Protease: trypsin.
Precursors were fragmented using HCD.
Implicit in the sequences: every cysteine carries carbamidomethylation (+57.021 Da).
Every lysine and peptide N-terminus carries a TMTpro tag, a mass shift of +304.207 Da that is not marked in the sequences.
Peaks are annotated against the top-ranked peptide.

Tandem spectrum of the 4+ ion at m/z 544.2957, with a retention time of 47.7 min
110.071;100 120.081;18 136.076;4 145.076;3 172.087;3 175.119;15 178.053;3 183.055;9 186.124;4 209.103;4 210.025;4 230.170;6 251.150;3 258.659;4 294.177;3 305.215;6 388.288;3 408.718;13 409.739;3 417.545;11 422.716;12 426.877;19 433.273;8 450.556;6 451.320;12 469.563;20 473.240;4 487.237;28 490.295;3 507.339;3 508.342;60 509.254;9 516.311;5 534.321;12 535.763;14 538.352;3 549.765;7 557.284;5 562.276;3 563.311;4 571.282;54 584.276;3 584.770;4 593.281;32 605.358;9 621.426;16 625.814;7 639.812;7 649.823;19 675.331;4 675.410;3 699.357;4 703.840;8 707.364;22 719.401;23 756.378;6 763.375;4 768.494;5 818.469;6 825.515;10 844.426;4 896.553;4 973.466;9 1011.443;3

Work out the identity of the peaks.
451.320 y1
508.342 y2
621.426 y3
768.494 y4
825.515 y5
896.553 y6
563.311 b4
707.364 b6
844.426 b7
422.716 b7++
973.466 b8
487.237 b8++
535.763 b9++
571.282 b10++
639.812 b11++
426.877 b11+++
675.331 b12++
450.556 b12+++
703.840 b13++
469.563 b13+++
562.276 b10-H2O++
209.103 int(AH)
110.071 immonium H
120.081 immonium F
305.215 intact tag

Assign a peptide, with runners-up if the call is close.
  SGGGSGHEPAHAGFIGK (very high)

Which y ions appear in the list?
y1, y2, y3, y4, y5 and y6.

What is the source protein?
Triokinase/FMN cyclase (Tkfc, Q8VC30, Mus musculus), residues 53 to 69.